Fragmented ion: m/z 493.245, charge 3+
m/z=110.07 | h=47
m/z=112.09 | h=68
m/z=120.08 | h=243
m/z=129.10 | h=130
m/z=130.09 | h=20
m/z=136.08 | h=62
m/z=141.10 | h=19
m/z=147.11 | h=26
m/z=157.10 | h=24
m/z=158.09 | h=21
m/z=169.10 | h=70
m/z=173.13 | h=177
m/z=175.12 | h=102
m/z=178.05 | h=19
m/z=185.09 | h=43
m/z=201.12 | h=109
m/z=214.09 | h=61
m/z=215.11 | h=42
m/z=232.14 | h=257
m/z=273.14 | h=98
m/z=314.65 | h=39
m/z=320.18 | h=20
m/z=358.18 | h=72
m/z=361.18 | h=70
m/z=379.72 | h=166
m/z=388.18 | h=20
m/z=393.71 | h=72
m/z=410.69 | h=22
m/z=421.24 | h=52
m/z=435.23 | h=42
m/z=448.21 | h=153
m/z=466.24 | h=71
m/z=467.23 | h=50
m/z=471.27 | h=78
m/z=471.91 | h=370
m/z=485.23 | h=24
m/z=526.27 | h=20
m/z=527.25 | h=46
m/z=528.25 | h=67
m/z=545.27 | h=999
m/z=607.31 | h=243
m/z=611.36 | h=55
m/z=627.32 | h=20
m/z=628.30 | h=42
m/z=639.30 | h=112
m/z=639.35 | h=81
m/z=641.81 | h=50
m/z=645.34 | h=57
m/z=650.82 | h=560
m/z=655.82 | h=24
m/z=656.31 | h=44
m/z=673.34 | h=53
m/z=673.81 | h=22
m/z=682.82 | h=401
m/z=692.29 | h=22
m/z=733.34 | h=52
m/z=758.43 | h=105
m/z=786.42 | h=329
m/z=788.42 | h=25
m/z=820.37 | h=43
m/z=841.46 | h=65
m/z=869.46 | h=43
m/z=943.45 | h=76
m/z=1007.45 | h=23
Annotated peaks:
175.12	y1
232.14	y2
361.18	y3
448.21	y4
545.27	y5
273.14	y5++
639.30	y11++
682.82	y12++
201.12	b2
471.27	b4
639.35	b6
320.18	b6++
786.42	b7
393.71	b7++
467.23	b8++
158.09	y1-NH3
215.11	y2-NH3
527.25	y5-H2O
628.30	y6-CH4SO
607.31	y11-CH4SO++
650.82	y12-CH4SO++
673.81	y12-H2O++
869.46	b8-CH4SO
173.13	a2
611.36	a6
758.43	a7
471.91	precursor-CH4SO+++
141.10	internal PA-CO
157.10	internal PS-CO
169.10	internal PA
185.09	internal PS
358.18	internal SNR
112.09	R-NH3 immonium
120.08	F immonium
Possible identities:
1) LSNRPAFM(ox)PSEGR	0.99
Modifications: oxidation on M8
Elemental formula: C62H100N20O20S
Calculated monoisotopic mass: 1476.7143 Da

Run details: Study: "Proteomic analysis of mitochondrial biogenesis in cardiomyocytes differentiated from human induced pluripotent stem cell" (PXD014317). The study covers Homo sapiens and Mus musculus. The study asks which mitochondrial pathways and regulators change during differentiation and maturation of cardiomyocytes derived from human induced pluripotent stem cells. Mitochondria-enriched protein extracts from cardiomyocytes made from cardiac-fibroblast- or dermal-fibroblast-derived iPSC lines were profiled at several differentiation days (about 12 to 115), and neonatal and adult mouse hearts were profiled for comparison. The sample: material: heart; time: neonatal (postnatal day 1); extract: mitochondria-enriched protein extract. Cleavage enzyme: trypsin. The mass spectrometer used for acquisition was Q Exactive.